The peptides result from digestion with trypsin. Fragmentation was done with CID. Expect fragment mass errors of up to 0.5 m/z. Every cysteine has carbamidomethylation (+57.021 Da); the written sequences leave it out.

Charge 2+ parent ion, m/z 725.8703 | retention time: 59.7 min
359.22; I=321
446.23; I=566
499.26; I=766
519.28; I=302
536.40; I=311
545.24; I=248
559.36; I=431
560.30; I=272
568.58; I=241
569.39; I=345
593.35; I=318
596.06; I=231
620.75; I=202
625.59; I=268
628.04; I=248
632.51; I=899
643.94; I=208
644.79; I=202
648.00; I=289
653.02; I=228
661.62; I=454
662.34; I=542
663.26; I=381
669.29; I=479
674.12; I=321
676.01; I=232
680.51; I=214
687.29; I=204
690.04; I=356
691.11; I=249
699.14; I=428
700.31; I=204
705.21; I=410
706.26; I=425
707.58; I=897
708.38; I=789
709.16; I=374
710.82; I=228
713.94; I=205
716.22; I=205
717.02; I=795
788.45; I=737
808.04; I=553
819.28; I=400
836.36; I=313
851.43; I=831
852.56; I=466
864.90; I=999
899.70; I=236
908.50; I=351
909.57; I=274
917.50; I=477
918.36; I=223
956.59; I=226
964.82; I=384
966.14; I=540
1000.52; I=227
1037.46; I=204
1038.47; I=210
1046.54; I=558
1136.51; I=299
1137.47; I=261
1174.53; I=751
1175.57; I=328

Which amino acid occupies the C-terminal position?
Arginine, R.

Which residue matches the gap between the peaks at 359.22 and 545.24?
It works out to 186.02, which fits tryptophan (W) (residue mass 186.08).

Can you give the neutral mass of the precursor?
That works out to 1449.726 Da: (m/z − 1.00728) × 2.

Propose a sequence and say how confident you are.
LYGAEEGVSWIAR, probability 0.99

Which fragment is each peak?
359.22 y3; 545.24 y4; 559.36 y10 2+; 669.29 y12 2+; 717.02 parent-H2O 2+; 788.45 y7; 917.50 y8; 918.36 y8 13C; 1046.54 y9; 1174.53 y11; 1175.57 y11 13C

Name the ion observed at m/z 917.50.
m/z 917.50 = y8; the last 8 residues (EGVSWIAR), charge 1+.

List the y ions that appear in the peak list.
y3, y4, y7, y8, y9, y10, y11 and y12.